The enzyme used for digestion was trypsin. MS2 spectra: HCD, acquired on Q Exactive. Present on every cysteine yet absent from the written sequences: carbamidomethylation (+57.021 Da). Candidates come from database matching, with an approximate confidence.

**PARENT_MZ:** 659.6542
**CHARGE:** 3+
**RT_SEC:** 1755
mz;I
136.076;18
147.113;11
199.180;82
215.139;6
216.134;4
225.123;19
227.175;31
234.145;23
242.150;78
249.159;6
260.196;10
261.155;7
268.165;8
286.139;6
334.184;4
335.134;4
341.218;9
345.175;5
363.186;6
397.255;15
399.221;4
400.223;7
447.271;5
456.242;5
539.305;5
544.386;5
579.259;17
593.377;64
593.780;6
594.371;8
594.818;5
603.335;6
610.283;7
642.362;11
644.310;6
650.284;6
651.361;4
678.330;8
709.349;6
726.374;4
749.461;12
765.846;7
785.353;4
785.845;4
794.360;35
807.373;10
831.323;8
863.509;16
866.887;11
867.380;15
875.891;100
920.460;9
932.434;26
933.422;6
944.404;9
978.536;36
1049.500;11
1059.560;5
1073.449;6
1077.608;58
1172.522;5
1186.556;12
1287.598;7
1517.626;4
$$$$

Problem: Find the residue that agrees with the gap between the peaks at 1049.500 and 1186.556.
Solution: The gap is 137.056, which matches histidine (H), residue mass 137.059.

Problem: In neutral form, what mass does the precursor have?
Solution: The value is 1975.941 Da, the product of (m/z − 1.00728) and 3.

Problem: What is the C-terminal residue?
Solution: The residue is lysine (K).

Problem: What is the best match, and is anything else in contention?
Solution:
- ILYGNETHEIEVSEESK	0.99

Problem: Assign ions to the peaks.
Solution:
mz,ion
147.11,y1
234.15,y2
363.19,y3
579.26,y5
678.33,y6
807.37,y7
920.46,y8
1049.50,y9
1186.56,y10
593.78,y10++
1287.60,y11
644.31,y11++
765.85,y13++
794.36,y14++
875.89,y15++
932.43,y16++
227.18,b2
216.13,y2-H2O
345.18,y3-H2O
785.35,y14-H2O++
785.85,y14-NH3++
866.89,y15-H2O++
867.38,y15-NH3++
199.18,a2
335.13,internal-YGN
136.08,Y immonium

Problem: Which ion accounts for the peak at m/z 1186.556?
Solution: m/z 1186.556 is y10: the last 10 residues (HEIEVSEESK), charge 1+.